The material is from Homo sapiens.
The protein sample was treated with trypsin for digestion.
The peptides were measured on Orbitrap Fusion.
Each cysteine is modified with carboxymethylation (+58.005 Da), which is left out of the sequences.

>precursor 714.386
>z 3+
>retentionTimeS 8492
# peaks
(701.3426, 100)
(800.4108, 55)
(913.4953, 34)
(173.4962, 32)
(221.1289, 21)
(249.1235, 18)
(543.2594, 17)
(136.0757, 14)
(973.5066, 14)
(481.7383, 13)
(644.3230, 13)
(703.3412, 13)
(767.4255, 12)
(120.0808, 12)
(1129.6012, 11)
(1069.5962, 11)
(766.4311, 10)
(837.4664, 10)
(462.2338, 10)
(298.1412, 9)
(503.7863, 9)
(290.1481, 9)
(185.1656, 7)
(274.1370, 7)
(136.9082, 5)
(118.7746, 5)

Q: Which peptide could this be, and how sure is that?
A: TFVNITPAEVGVLVGK[Biotin]DR
Assignment confidence: very likely

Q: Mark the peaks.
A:
Imm-F: 120.0808
a2: 221.1289
b2: 249.1235
y2: 290.1481
internal-PAE: 298.1412
b4: 462.2338
y3: 644.3230
y4: 701.3426
y5: 800.4108
y6: 913.4953
b9: 973.5066
y8: 1069.5962
b11: 1129.6012